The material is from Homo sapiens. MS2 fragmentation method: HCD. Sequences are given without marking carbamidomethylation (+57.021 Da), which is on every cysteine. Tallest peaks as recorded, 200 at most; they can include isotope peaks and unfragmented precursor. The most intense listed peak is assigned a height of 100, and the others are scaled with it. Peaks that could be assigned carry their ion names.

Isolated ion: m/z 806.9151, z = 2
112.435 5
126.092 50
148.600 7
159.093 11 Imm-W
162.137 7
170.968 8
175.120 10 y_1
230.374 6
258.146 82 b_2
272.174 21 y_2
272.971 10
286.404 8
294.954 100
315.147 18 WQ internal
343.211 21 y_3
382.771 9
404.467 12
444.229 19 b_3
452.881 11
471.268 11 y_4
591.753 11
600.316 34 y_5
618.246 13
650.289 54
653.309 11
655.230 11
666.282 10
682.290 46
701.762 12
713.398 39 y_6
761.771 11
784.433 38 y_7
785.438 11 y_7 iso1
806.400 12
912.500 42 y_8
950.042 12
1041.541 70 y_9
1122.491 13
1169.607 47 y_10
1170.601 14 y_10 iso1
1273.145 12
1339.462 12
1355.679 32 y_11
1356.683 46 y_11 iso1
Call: [+42.0106]-SKWQEQALEQAPR
Probability correct: 0.98
PTMs: acetylation on the N-terminus
Precursor mass error: +9.4 ppm
Share of listed intensity explained: 55%
Protein match: Taperin (TPRN, Q4KMQ1)
Position in protein: 669-681
Taxon: Homo sapiens
Precursor neutral mass: 1611.816 Da
Residues the ladder does not order: S1-K2